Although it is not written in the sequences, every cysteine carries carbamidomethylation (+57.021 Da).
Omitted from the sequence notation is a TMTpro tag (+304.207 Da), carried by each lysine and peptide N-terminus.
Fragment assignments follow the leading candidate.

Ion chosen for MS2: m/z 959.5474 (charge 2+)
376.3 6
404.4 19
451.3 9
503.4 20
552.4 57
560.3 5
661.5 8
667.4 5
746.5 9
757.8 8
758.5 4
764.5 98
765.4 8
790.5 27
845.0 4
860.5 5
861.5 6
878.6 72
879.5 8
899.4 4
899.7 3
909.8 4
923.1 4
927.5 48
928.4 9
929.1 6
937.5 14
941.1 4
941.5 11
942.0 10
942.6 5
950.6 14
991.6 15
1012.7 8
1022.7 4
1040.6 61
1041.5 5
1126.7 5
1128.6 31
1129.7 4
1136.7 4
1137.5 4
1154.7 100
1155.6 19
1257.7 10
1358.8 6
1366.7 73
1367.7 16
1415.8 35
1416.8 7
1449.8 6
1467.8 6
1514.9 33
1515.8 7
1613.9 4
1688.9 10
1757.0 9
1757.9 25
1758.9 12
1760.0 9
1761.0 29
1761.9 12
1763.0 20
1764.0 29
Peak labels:
- 376.3: a1
- 404.4: b1
- 451.3: y1
- 503.4: b2
- 552.4: y2
- 560.3: b3
- 661.5: b4
- 667.4: y3
- 746.5: y4-H2O
- 757.8: y11(2+)
- 764.5: y4
- 765.4: y4+i
- 790.5: b5
- 860.5: y5-H2O
- 861.5: y5-NH3
- 878.6: y5
- 879.5: y5+i
- 927.5: b6
- 928.4: b6+i
- 950.6: precursor-H2O(2+)
- 991.6: y6
- 1012.7: a7
- 1022.7: b7-H2O
- 1040.6: b7
- 1041.5: b7+i
- 1126.7: a8
- 1128.6: y7
- 1129.7: y7+i
- 1136.7: b8-H2O
- 1154.7: b8
- 1155.6: b8+i
- 1257.7: y8
- 1358.8: y9
- 1366.7: b10
- 1367.7: b10+i
- 1415.8: y10
- 1416.8: y10+i
- 1449.8: b11-H2O
- 1467.8: b11
- 1514.9: y11
- 1515.8: y11+i
Call: VVGTEHINPDTK
Posterior probability: 99%
PTMs: only the fixed ones | Molecular formula: C72[13C]14H142N18[15N]4O26 | Theoretical neutral mass: 1917.0817 Da | Precursor error: -0.7 ppm | Intensity explained: 79% | Cleavages seen: 11 of 11 | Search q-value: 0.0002 | Protein's organism: Streptomyces formicae | Measured neutral mass: 1917.080 Da | Residues the ladder does not order: none

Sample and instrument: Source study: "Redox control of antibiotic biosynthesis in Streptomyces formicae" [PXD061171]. organism=Streptomyces formicae. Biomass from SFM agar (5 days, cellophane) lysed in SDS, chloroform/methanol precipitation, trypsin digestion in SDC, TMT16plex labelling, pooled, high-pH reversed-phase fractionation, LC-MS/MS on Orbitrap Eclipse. Conditions of this sample: material: whole-cell biomass; medium: SFM agar; time: 5 days growth. Proteolytic enzyme: trypsin. Note that the data were acquired on Orbitrap Eclipse with CID fragmentation. Fragments were measured at unit resolution, so match them within 0.5 m/z.